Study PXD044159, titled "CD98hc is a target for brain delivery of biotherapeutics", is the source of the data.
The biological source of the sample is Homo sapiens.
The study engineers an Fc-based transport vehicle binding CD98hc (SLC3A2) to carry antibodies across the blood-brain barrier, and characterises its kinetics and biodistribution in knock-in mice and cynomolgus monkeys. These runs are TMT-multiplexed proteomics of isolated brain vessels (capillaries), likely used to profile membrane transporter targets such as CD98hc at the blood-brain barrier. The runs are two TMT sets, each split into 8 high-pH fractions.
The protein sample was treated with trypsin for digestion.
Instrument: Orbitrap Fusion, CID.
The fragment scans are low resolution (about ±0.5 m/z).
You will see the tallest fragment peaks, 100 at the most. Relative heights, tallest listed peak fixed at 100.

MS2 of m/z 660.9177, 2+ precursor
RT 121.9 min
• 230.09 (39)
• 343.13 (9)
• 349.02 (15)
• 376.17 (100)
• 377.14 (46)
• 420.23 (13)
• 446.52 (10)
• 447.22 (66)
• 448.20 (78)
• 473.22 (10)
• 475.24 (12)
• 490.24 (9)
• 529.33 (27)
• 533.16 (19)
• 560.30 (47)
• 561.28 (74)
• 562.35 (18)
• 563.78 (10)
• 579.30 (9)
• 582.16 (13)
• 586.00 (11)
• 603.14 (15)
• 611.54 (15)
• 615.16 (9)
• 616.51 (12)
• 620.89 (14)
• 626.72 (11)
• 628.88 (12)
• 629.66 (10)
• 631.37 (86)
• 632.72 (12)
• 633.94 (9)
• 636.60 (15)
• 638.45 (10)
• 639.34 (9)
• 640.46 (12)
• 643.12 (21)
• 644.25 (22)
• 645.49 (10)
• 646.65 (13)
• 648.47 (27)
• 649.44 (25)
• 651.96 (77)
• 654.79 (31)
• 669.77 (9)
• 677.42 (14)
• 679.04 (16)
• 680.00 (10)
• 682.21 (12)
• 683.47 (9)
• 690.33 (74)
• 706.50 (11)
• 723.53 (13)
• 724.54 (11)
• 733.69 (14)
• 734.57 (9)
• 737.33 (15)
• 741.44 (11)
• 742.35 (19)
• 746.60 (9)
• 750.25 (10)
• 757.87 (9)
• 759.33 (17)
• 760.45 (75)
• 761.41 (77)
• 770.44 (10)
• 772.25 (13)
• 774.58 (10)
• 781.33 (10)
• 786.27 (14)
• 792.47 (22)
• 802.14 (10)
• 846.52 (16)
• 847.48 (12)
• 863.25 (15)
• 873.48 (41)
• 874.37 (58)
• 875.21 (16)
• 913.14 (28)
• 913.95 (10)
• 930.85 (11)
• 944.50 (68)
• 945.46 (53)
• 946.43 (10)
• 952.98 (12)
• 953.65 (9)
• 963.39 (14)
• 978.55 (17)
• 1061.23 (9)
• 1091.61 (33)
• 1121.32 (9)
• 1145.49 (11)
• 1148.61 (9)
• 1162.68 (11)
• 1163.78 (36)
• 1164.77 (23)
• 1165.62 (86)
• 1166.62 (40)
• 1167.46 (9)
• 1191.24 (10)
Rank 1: (tmt)-FAIEALAK(tmt) (very likely) / (tmt)-FALEALAK(tmt) (long shot)
The I/L forms fit the peaks equally well.
Observed mass: 1319.821 Da
Annotated peaks for the leading candidate: 376.17 y1, 631.37 y4, 448.20 b2, 651.96 parent-H2O^2, 761.41 b5, 760.45 y5, 690.33 b4, 561.28 b3, 944.50 y7, 447.22 y2, 874.37 b6, 560.30 y3, 873.48 y6, 742.35 y5-H2O, 562.35 b3 M+1, 875.21 b6 M+1, 420.23 a2